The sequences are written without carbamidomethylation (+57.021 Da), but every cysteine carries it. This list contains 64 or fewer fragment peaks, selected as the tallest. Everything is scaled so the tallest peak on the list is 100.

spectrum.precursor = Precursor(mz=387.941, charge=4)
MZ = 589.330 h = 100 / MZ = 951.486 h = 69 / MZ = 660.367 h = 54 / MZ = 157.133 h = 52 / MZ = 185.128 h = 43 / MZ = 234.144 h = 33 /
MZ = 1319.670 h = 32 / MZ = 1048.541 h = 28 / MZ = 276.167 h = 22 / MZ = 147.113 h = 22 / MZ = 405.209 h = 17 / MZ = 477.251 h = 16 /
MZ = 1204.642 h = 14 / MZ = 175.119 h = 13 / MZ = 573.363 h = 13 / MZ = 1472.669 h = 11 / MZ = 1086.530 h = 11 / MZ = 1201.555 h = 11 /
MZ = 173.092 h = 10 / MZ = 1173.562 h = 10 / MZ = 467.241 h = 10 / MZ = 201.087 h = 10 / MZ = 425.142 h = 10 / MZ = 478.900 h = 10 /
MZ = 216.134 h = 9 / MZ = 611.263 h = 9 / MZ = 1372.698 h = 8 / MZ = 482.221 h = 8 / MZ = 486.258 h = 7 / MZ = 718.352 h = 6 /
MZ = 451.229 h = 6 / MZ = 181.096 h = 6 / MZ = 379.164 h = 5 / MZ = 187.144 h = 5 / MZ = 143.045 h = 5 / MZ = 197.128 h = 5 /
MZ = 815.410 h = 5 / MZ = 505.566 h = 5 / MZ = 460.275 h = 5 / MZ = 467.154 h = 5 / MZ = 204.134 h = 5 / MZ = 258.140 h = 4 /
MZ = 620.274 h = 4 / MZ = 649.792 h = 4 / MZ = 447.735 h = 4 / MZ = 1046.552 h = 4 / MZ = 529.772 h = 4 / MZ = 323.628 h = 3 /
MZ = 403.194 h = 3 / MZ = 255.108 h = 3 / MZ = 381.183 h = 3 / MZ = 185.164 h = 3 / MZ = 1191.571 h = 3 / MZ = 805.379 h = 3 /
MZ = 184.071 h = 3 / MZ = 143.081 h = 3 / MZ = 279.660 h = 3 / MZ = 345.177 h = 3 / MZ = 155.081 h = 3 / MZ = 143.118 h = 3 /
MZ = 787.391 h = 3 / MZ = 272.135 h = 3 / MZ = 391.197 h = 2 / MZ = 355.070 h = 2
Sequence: NDDRPGIRDFESK, high
Molecular formula: C64H101N21O24; Intensity explained: 31%; Cleavages seen: 9 of 12; Residues whose order the peaks leave open: R8-E11
Peak annotations:
147.113 → y1
173.092 → y3-H2O++
216.134 → y2-H2O
234.144 → y2
345.177 → y3-H2O
391.197 → y6++
447.735 → y7++
467.241 → y8-H2O++
478.900 → y12+++
649.792 → b11-NH3++
951.486 → y8
1048.541 → y9
1204.642 → y10
1319.670 → y11

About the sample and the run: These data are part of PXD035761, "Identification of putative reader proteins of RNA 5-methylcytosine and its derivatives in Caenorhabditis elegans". The sample was prepared from Caenorhabditis elegans. Experimental condition: material: whole worm lysate, RNA bait pulldown; time: gravid adult; medium: NGM plates with E. coli HB101. Proteins were proteolysed with trypsin. Acquisition instrument: Q Exactive. Note that fragments of known charge are reported as if singly charged.